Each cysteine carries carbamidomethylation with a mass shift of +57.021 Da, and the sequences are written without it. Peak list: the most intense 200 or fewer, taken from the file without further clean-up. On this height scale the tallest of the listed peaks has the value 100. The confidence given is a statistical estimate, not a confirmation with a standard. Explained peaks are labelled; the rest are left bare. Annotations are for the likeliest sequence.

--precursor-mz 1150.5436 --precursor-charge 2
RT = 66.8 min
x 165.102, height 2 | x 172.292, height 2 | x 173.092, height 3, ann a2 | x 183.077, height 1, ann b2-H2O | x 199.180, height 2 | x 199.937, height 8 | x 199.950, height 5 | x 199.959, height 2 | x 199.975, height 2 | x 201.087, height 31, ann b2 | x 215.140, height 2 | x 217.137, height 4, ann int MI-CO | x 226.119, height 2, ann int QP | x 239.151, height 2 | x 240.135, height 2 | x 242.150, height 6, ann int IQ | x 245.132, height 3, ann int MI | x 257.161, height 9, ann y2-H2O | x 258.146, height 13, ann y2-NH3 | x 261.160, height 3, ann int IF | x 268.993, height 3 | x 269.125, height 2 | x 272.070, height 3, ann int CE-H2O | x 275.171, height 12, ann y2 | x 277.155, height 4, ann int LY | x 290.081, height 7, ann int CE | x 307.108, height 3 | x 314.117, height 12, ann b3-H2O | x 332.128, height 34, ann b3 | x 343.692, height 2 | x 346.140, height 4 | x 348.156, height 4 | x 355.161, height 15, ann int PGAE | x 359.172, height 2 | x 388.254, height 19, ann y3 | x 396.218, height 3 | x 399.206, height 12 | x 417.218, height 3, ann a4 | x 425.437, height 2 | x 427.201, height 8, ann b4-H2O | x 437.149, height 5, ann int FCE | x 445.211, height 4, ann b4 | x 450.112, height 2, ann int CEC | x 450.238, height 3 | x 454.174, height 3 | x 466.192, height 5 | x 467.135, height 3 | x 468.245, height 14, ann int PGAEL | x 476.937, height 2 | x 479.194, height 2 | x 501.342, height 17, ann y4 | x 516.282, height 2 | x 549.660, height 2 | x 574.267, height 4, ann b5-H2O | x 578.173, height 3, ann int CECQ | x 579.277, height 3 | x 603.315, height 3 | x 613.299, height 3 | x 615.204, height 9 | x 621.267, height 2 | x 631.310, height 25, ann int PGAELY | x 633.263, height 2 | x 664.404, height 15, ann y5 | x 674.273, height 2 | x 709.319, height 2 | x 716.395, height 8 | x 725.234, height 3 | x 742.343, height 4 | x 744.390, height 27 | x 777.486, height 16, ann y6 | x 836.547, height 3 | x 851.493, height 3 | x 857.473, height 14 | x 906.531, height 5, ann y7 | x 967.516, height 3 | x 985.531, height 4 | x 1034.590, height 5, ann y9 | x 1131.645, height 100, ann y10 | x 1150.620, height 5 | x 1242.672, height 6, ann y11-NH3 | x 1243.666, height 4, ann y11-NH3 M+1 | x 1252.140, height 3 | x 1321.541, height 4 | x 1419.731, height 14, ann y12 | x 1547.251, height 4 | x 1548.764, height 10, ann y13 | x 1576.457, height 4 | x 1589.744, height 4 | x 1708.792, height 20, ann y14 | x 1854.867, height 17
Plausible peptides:
- EAMIFCECQPGAELYIIQK [99%]
Modified residues: only the fixed ones; Elemental formula: C101H158N24O31S3; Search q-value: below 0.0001; Source protein: Cyclic nucleotide-binding domain protein (FUT82_03975, A0A0B7GWG4); Position in protein: 202-220; Precursor neutral mass: 2299.073 Da; Residues whose order the peaks leave open: E1-A2, C8-Q9, G11-A12, Q18-K19

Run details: Sample details: organism: Treponema phagedenis; material: cell pellet. The peptides come from proteins digested with trypsin. Mass spectrometer: Q Exactive.